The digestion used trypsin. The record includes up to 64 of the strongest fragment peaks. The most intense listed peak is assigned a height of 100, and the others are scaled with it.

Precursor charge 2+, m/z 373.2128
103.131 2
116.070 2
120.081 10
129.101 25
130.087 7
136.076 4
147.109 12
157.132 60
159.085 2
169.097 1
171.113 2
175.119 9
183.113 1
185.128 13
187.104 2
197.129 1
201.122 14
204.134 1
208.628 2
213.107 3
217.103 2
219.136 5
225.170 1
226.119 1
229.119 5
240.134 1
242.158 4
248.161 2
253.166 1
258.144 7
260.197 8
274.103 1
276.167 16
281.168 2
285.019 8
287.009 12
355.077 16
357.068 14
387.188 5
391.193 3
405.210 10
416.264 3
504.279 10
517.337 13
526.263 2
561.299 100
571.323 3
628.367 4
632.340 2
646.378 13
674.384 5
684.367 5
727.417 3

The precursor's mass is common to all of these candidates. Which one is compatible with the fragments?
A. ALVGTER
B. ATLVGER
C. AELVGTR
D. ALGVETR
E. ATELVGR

Candidate D, ALGVETR. Matching the b and y ions to the spectrum gives 5 for A, 2 for B, 3 for C, 7 for D and 2 for E.

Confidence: 0.99
Interpreted peaks: 175.119 (y1), 276.167 (y2), 405.210 (y3), 504.279 (y4), 561.299 (y5), 674.384 (y6), 185.128 (b2), 157.132 (a2), 171.113 (int. LG), 201.122 (int. VE-CO), 229.119 (int. VE), 387.188 (int. GVET)